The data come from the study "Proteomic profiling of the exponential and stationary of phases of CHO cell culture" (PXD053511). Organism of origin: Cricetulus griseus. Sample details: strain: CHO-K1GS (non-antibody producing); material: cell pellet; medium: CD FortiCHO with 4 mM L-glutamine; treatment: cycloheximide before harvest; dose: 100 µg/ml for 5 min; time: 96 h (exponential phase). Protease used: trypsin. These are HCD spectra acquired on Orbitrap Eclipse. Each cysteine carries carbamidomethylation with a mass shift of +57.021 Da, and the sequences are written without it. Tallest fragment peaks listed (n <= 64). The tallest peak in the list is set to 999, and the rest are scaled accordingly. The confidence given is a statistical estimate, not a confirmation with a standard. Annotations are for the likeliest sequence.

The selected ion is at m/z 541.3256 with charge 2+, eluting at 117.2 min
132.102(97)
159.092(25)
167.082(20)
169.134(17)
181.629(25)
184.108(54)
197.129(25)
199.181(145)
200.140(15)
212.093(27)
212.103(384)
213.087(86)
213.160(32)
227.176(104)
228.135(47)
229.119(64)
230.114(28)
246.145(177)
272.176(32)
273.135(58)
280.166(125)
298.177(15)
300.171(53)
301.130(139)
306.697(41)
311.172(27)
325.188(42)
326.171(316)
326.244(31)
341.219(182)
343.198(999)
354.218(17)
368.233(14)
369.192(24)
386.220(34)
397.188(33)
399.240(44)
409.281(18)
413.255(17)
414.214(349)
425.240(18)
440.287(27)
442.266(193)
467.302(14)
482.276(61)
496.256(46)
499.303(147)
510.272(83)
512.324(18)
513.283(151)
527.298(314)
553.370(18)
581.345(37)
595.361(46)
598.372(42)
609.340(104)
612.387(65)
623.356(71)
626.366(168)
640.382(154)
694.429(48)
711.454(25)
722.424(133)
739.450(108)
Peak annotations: y1 +L at 132.102 | y2 +N at 246.145 | y3 +P at 343.198 | y4 +V at 442.266 | b2 +IL at 227.176 | b3 +N at 341.219 | b4 +W at 527.298 | b5 +I at 640.382 | b6 +V at 739.450 | y2-H2O at 228.135 | y2-NH3 at 229.119 | y3-H2O at 325.188 | y3-NH3 at 326.171 | y4-NH3 at 425.240 | b4-NH3 at 510.272 | b5-NH3 at 623.356 | b6-NH3 at 722.424 | a2 at 199.181 | a4 at 499.303 | a5 at 612.387 | a6 at 711.454 | VP-CO internal at 169.134 | PN-CO internal at 184.108 | VP internal at 197.129 | PN internal at 212.103 | IV internal at 213.160 | WI-CO internal at 272.176 | NW-CO internal at 273.135 | WI internal at 300.171 | NW internal at 301.130 | VPN internal at 311.172 | WIV internal at 399.240 | LNW internal at 414.214 | NWIV internal at 513.283 | imm W at 159.092
Sequences that fit:
1. ILNWIVPNL [high]
Precursor mass error: +3.2 ppm
Cleavages seen: 7 of 8
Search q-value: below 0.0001
Protein: Mitochondrial carnitine/acylcarnitine carrier protein (Slc25a20, G3IB81)
Precursor neutral mass: 1080.637 Da